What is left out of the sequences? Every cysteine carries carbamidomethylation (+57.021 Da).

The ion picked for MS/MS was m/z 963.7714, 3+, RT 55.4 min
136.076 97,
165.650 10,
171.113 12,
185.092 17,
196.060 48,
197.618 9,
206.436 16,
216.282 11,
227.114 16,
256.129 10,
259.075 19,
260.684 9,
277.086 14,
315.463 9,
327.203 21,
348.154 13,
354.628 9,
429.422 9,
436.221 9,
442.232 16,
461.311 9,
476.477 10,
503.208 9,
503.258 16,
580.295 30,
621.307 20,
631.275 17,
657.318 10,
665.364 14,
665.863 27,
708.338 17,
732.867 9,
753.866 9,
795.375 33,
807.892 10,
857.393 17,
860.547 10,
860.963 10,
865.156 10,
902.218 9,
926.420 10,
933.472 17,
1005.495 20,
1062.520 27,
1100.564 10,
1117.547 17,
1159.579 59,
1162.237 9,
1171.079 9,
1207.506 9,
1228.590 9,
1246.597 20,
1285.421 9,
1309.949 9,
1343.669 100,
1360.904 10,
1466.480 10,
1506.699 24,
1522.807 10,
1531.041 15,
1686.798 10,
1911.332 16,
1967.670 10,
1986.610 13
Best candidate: EM(+15.99)PTGVSSQAESYYPSPGPISSGLSHHA 90%
PTMs: oxidation on M2 | Precursor error: +0.0 ppm | Backbone bonds with an ion: 12 of 27 | Taxon: Homo sapiens | Order not shown by the fragments: E1-M2, P3-V6, S7-Y13, P19-I20, G23-H26, H27-A28
Matched peaks: 227.11 y2, 621.31 y6, 708.34 y7, 795.38 y8, 1005.50 y10, 503.26 y10++, 1062.52 y11, 1159.58 y12, 580.30 y12++, 1246.60 y13, 1343.67 y14, 753.87 y15++, 277.09 b2, 631.28 b6, 1228.59 y13-H2O, 259.08 b2-H2O, 171.11 internal-GL, 185.09 internal-PS, 256.13 internal-PTG, 348.15 internal-YPS, 136.08 Y immonium

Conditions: Source organism: Homo sapiens. Conditions of this sample: clinical group: histologically normal; time: adult; material: B cells; extract: basic reversed-phase peptide fractionation; method: basic reversed-phase fractionation, LTQ Orbitrap Elite; fraction: 10. The fragments were produced by HCD.